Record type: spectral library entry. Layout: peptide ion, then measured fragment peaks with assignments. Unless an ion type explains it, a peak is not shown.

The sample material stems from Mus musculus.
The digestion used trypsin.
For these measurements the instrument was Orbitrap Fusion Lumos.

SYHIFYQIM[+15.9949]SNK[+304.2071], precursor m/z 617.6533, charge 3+
110.071	30 H immonium
120.081	8 F immonium
136.075	26 Y immonium
223.107	7 a2
223.154	14 int(HI-28)
235.074	8 int(M[+15.9949]S)
251.149	11 int(HI)
261.159	7 int(IF)
292.128	10 int(YQ)
305.214	31 cleaved tag
370.150	20 b3-18
388.161	96 b3
398.217	4 int(HIF)
400.217	4 y4^2
439.196	4 int(FYQ)
451.319	64 y1
473.250	9 a4
501.245	52 b4
548.335	9 y2-17
561.282	6 int(YHIF)
565.362	41 y2
620.317	9 a5
634.383	10 y3-18
648.313	50 b5
652.393	100 y3
735.430	29 y4-64
781.420	10 y4-18
783.382	24 a6
793.365	4 b6-18
799.429	18 y4
811.375	32 b6
848.512	6 y5-64
911.440	7 a7
939.433	51 b7
1052.519	11 b8
Confidence: confident

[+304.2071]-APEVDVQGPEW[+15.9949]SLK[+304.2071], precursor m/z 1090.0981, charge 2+
227.103	15 int(PE)
284.124	5 int(GPE)
305.214	27 cleaved tag
326.171	9 int(PEV)
348.256	39 a1
376.251	100 b1
441.198	19 int(PEVD)
451.319	49 y1
516.208	5 int(PEW[+15.9949]S)
540.263	6 int(PEVDV)
564.404	21 y2
602.346	22 b3
651.436	17 y3
668.328	6 int(PEVDVQ)
701.413	12 b4
816.441	57 b5
835.500	65 y4-18
853.512	10 y4
915.507	17 b6
1043.571	18 b7
1079.606	12 y6
1081.583	6 precursor-17^2
1100.589	7 b8
1118.606	5 y7-18
1136.626	26 y7
1246.676	8 y8-18
1247.658	12 y8-17
1264.684	9 y8
1326.686	16 b10
1363.741	9 y9
1478.772	7 y10
1803.944	8 y13
Confidence: probable

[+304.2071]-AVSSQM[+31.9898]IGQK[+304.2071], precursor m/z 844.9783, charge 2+
305.213	46 cleaved tag
348.255	33 a1
376.250	100 b1
447.324	12 a2
451.318	64 y1
466.159	9 int(SSQM[+31.9898])
475.319	59 b2
562.350	28 b3
579.375	14 y2
636.398	71 y3
649.382	13 b4
749.479	22 y4
777.440	23 b5
835.969	11 precursor-18^2
912.508	21 y5
940.469	56 b6
1023.543	8 y6-17
1053.550	43 b7
1127.603	32 y7
1214.629	52 y8
1238.630	29 b9
1313.698	24 y9
Confidence: probable